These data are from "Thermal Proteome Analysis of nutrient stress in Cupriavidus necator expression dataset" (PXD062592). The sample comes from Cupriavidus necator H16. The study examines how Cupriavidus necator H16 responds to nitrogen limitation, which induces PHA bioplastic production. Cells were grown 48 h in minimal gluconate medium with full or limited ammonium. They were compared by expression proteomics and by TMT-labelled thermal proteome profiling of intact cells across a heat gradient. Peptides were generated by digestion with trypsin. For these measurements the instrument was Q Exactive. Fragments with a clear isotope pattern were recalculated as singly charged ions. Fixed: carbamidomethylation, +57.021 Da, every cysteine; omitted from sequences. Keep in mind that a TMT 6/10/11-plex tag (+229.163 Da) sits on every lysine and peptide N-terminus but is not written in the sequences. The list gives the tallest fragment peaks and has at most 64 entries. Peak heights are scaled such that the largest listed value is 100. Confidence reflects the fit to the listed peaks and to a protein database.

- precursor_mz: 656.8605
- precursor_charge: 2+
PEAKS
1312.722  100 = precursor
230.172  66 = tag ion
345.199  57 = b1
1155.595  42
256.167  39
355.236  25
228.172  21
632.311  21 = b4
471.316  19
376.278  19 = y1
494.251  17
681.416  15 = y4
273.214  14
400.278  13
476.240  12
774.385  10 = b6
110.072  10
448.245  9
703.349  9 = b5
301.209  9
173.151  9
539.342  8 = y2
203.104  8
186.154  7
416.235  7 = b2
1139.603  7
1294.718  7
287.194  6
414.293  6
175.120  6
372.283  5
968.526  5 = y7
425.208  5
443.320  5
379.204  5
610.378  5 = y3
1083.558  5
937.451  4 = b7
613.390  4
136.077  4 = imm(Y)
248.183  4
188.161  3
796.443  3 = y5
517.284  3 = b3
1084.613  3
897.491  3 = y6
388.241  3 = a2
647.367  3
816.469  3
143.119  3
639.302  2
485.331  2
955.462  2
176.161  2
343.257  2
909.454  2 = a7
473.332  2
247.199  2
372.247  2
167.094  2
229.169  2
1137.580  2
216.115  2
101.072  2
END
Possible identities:
* DATDAAYK [0.99]
Formula: C52[13C]8H95N11[15N]2O19 | Theoretical neutral mass: 1311.7076 Da | Mass error: -0.9 ppm | Share of listed intensity explained: 49% | Backbone bonds with an ion: 7 of 7 | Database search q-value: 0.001 | Source protein: Conserved hypothetical periplasmic protein (H16_B0584, Q0K3P3) | Protein's organism: Cupriavidus necator | Order taken from the database: none